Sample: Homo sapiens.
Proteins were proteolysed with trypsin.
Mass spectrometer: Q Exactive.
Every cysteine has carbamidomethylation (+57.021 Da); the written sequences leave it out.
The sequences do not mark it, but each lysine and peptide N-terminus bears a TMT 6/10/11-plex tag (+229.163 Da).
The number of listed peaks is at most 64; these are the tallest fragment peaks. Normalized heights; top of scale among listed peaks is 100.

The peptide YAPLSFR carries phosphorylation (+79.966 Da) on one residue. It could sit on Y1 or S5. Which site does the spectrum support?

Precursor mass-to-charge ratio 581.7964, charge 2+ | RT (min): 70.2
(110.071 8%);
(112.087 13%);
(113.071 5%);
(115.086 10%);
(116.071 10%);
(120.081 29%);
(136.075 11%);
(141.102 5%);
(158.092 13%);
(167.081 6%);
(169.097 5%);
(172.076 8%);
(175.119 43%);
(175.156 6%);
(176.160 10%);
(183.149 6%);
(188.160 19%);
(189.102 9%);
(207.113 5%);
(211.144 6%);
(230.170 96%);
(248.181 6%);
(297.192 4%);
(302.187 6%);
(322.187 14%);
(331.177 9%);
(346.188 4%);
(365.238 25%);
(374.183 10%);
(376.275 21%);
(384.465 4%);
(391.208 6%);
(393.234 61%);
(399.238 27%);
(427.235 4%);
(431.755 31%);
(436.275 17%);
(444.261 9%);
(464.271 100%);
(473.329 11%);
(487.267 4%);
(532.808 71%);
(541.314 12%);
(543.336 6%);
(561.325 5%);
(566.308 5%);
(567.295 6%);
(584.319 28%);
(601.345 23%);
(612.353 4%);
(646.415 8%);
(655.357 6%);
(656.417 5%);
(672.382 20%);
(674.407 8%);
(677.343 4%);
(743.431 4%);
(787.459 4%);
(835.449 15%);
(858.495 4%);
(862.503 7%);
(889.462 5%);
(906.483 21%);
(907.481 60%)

b1 at 393.234, b2 at 464.271 and b4 at 674.407: consistent with S5, not with Y1. The modified residue is S5: YAPLS[+79.9663]FR.

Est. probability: 0.99
Fragment assignments:
| m/z | ion |
|---|---|
| 112.087 | R-NH3 immonium |
| 120.081 | F immonium |
| 136.075 | Y immonium |
| 141.102 | int(AP-CO) |
| 158.092 | y1-NH3 |
| 169.097 | int(AP) |
| 175.119 | y1 |
| 183.149 | int(PL-CO) |
| 211.144 | int(PL) |
| 230.170 | cleaved tag |
| 322.187 | y2 |
| 365.238 | a1 |
| 391.208 | y3-H3PO4 |
| 393.234 | b1 |
| 436.275 | a2 |
| 464.271 | b2 |
| 532.808 | prec-H3PO4^2 |
| 561.325 | b3 |
| 601.345 | y5-H3PO4 |
| 646.415 | a4 |
| 672.382 | y6-H3PO4 |
| 674.407 | b4 |
| 743.431 | b5-H3PO4 |